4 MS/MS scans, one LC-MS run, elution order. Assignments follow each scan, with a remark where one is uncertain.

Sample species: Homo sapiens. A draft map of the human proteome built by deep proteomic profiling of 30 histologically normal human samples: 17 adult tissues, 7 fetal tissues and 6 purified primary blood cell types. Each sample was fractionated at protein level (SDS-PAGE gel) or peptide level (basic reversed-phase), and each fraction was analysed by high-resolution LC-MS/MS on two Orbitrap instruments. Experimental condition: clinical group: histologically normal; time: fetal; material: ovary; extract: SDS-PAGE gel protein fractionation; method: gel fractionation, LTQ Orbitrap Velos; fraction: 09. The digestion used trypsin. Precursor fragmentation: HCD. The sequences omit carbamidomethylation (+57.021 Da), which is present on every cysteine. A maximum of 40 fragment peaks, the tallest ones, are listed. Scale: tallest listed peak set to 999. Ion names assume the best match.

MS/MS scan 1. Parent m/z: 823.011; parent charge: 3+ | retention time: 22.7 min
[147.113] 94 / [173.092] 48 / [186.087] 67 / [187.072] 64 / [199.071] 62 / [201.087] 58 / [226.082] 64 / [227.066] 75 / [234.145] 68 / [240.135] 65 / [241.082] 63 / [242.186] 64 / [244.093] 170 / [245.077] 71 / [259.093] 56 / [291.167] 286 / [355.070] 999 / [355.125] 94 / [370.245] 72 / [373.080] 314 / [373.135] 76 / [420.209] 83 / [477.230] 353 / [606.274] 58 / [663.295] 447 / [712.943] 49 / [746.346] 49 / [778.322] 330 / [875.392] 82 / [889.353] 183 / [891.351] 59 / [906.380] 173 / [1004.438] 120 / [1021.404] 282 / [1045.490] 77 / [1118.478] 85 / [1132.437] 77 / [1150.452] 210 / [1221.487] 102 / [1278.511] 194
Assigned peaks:
* 147.113 = y1
* 173.092 = internal AE-CO
* 186.087 = internal NA
* 187.072 = internal GE
* 201.087 = internal AE
* 226.082 = internal EN-H2O
* 227.066 = internal ED-H2O
* 234.145 = y2
* 241.082 = internal EE-H2O
* 242.186 = b2
* 244.093 = internal EN
* 245.077 = internal ED
* 259.093 = internal EE
* 291.167 = y3
* 355.125 = internal EEN-H2O
* 370.245 = b3
* 373.135 = internal EEN
* 420.209 = y4
* 477.230 = y5
* 606.274 = y6
* 663.295 = y7
* 746.346 = b6
* 778.322 = y8
* 875.392 = b7
* 889.353 = y9-NH3
* 906.380 = y9
* 1004.438 = b8
* 1021.404 = y10
* 1118.478 = b9
* 1132.437 = y11-H2O
* 1150.452 = y11
* 1221.487 = y12
* 1278.511 = y13
Top candidate: IKQSCEEENAGAEDQDGEGEGSK
Match confidence: confident
Not ruled out: none in contention
Mods: only the fixed ones | Intensity explained: 73%

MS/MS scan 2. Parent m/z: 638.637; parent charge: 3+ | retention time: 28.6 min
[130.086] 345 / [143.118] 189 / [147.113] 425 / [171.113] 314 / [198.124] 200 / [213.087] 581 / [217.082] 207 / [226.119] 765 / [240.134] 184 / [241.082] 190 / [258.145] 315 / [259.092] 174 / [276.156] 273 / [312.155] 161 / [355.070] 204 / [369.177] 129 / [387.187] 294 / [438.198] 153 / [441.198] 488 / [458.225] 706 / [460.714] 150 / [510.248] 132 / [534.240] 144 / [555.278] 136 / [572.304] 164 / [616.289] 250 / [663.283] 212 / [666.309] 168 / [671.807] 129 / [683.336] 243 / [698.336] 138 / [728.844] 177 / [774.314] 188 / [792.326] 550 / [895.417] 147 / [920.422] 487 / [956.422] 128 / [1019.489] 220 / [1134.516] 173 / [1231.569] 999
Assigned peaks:
* 130.086 = y1-NH3
* 143.118 = a1
* 147.113 = y1
* 171.113 = b1
* 198.124 = internal PQ-CO
* 213.087 = internal PD
* 217.082 = internal TD
* 226.119 = internal PQ
* 241.082 = internal EE-H2O
* 258.145 = y2-H2O
* 259.092 = internal EE
* 276.156 = y2
* 312.155 = internal PDV
* 369.177 = b3-H2O
* 387.187 = b3
* 438.198 = internal PQPD
* 441.198 = b4-NH3
* 458.225 = b4
* 460.714 = y7^2
* 510.248 = y8^2
* 534.240 = y4
* 555.278 = b5
* 616.289 = y10^2
* 663.283 = y5
* 666.309 = b6-NH3
* 671.807 = y11-NH3^2
* 683.336 = b6
* 698.336 = internal PDVKEE
* 728.844 = y12^2
* 774.314 = y6-H2O
* 792.326 = y6
* 895.417 = b8
* 920.422 = y7
* 1019.489 = y8
* 1134.516 = y9
* 1231.569 = y10
Top candidate: [Acetyl]-KTDAPQPDVKEEEEEK
Match confidence: confident
Not ruled out: none in contention
Mods: acetylation on the N-terminus | Intensity explained: 94%

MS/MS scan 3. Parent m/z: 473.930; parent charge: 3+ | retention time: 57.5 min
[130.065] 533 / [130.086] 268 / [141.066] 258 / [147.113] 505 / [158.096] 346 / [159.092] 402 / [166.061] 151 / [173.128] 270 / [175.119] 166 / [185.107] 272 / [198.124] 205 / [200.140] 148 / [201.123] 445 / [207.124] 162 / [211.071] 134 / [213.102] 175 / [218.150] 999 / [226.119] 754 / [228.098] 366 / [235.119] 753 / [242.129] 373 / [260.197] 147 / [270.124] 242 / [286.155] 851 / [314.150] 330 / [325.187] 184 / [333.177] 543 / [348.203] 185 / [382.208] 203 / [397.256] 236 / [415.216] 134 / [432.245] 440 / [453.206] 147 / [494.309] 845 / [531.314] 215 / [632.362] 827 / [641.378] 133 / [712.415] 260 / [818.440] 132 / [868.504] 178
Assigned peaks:
* 130.086 = y1-NH3
* 147.113 = y1
* 211.071 = b2-NH3
* 228.098 = b2
* 260.197 = y2
* 325.187 = internal PQV
* 348.203 = internal PHI
* 382.208 = internal PQVG
* 397.256 = y3
* 453.206 = b4
* 494.309 = y4
* 641.378 = y5
* 712.415 = y6
* 868.504 = y8
Top candidate: [Acetyl]-ANPQVGVAFPHIK
Match confidence: confident
Not ruled out: none in contention
Mods: acetylation on the N-terminus | Intensity explained: 27%

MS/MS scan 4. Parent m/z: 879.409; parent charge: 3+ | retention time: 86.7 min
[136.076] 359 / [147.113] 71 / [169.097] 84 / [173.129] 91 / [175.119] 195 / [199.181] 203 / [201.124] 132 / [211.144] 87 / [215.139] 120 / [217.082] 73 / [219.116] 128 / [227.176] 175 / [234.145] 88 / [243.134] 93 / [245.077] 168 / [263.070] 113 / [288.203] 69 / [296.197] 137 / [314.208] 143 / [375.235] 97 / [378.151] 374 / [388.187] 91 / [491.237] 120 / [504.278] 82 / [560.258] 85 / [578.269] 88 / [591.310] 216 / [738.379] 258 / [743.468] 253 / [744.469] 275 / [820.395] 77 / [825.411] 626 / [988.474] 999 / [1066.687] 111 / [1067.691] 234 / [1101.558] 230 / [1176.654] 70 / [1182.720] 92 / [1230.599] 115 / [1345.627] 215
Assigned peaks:
* 136.076 = imm. Y
* 173.129 = internal IS-CO
* 175.119 = y1
* 201.124 = internal IS
* 215.139 = internal LE-CO
* 217.082 = internal SE
* 243.134 = internal LE
* 245.077 = internal ED
* 288.203 = y2
* 296.197 = internal ISL-H2O
* 314.208 = internal ISL
* 375.235 = y3
* 378.151 = b3
* 491.237 = b4
* 504.278 = y4
* 560.258 = b5-H2O
* 578.269 = b5
* 591.310 = y5
* 738.379 = y6
* 820.395 = b7
* 825.411 = y7
* 988.474 = y8
* 1101.558 = y9
* 1230.599 = y10
* 1345.627 = y11
Top candidate: MVM[Oxidation]ISLEGEDGLDEIYSFSESLR
Match confidence: possible
Not ruled out: M[Oxidation]VMISLEGEDGLDEIYSFSESLR (possible)
The site of the modification is ambiguous.